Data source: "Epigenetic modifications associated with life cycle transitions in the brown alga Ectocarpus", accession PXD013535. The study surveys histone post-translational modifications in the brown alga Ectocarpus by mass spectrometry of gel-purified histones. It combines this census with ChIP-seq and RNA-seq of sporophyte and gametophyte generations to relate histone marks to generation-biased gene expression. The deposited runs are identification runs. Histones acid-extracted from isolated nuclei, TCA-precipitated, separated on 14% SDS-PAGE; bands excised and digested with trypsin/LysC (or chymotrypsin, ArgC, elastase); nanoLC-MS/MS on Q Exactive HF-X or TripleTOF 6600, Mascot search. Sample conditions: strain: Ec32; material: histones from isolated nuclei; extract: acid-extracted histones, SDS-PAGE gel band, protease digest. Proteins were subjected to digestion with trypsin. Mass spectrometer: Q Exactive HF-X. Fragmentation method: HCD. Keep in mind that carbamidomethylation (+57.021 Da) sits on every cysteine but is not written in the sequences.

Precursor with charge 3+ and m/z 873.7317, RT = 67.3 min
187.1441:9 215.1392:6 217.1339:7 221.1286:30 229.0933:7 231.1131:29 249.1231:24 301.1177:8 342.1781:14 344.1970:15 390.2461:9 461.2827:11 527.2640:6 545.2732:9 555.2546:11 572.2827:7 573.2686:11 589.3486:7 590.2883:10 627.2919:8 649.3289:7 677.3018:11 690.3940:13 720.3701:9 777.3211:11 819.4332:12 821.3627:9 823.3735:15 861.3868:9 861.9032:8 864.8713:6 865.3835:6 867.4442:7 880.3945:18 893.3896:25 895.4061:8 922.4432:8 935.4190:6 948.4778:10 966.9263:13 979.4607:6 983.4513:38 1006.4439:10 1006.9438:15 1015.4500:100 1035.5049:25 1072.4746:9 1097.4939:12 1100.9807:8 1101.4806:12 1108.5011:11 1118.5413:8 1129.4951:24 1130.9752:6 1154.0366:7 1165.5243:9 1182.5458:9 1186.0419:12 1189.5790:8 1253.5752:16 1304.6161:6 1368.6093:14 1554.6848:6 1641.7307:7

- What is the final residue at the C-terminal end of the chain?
  Residue: arginine (R).

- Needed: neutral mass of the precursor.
  Computed: 2618.173 Da. Method: (m/z − 1.00728) × 3.

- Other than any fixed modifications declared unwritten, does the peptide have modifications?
  The answer is yes: oxidation on M15.

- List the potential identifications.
  FTLGGNPFGSSWDAM[+15.9949]SEETQASKR (firm)

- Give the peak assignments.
  1015.45: y18²⁺
983.45: y18-CH4SO²⁺
221.13: a2
231.11: b2-H2O
893.39: y16²⁺
1035.50: y9
1129.50: y21²⁺
249.12: b2
1253.58: y11
344.20: b3-H2O
1006.94: y18-NH3²⁺
1368.61: y12
342.18: int(LGGN)
690.39: y6
966.93: y17²⁺
819.43: y7
1097.49: y21-CH4SO²⁺
1101.48: y20²⁺ 13C
1186.04: y22²⁺
573.27: b6-NH3
461.28: y4
590.29: b6
1006.44: y18-H2O²⁺
948.48: y8
1165.52: y10-NH3
390.25: y3
1072.47: y19²⁺
821.36: y14²⁺
1182.55: y10
861.39: y16-CH4SO²⁺
187.14: int(TL-CO)
1189.58: y11-CH4SO
627.29: y11²⁺
1100.98: y20²⁺
1118.54: y10-CH4SO
1154.04: y22-CH4SO²⁺
589.35: y5
229.09: int(GGN)
1641.73: y14
572.28: b6-H2O
1554.68: y13
864.87: y15²⁺
215.14: int(TL)
1304.62: y12-CH4SO